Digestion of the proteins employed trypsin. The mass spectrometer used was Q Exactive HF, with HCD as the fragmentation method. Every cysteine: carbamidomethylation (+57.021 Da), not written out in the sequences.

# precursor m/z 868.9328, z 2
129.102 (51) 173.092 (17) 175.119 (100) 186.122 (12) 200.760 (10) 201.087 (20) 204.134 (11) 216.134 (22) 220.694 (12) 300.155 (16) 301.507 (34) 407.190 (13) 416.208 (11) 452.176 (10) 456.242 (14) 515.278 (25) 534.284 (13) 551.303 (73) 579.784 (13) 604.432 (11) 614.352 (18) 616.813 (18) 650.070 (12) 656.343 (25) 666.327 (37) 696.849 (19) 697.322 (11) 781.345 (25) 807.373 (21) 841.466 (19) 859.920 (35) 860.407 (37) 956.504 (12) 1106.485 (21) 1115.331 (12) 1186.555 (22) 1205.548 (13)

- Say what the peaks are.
  175.119 = y1 +R, 551.303 = y4 +YGR, 666.327 = y5 +D, 781.345 = y6 +D, 696.849 = y12++, 216.134 = b2 +SK, 416.208 = b4 +EA, 515.278 = b5 +V, 614.352 = b6 +V, 841.466 = b8 +NL, 956.504 = b9 +D, 1186.555 = b11 +DD, 534.284 = y4-NH3, 1106.485 = y9-NH3, 1205.548 = y10-NH3, 859.920 = prec-H2O++, 860.407 = prec-NH3++, 173.092 = internal-EA-CO, 201.087 = internal-EA, 300.155 = internal-EAV

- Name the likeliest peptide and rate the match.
  SKEAVVNLDDDYGRR
Conf.: near certain, 99%

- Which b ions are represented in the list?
  b2, b4, b5, b6, b8, b9 and b11.

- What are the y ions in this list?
  y1, y4, y5, y6 and y12.

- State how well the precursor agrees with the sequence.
  The mass error is +1.2 ppm, as the calculated m/z is 868.9317.

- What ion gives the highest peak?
  What appears at m/z 175.119 is y1, namely the last residue (R), charge 1+.